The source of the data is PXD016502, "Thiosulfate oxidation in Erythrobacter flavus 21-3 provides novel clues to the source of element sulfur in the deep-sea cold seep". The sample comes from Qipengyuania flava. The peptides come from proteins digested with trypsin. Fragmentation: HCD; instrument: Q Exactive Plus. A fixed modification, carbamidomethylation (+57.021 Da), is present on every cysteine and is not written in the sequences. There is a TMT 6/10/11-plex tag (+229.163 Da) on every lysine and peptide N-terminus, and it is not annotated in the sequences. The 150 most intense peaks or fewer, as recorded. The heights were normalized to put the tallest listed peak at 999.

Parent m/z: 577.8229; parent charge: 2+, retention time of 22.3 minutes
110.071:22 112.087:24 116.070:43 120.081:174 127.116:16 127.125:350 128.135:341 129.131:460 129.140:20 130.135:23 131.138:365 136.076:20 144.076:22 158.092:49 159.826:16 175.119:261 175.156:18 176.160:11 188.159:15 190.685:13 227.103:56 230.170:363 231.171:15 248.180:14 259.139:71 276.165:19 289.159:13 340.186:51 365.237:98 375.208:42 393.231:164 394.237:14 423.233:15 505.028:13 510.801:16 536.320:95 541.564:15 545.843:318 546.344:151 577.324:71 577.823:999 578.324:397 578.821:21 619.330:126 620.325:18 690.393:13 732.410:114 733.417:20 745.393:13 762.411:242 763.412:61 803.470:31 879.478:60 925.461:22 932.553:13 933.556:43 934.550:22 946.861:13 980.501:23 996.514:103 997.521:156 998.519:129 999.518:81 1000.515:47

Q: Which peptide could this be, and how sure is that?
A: YPELFTR
Est. probability: 0.99

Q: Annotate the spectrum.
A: 577.823 parent++, 129.131 reporter ion, 578.324 parent++ 13C, 131.138 reporter ion, 230.170 tag ion, 127.125 reporter ion, 128.135 reporter ion, 175.119 y1, 762.411 y6, 120.081 imm F, 393.231 b1, 619.330 b3, 732.410 b4, 365.237 a1, 536.320 y4, 259.139 y2-NH3, 763.412 y6 13C, 879.478 b5, 227.103 int(PE), 340.186 int(PEL), 158.092 y1-NH3, 112.087 imm R-NH3, 130.135 reporter ion, 578.821 parent++ 13C2, 129.140 reporter ion, 136.076 imm Y, 733.417 b4 13C, 276.165 y2, 231.171 tag ion 13C, 423.233 y3, 394.237 b1 13C

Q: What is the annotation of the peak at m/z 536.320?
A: The identity of the m/z 536.320 peak is y4: the last 4 residues (LFTR), charge 1+.

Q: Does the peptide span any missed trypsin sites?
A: No missed cleavages.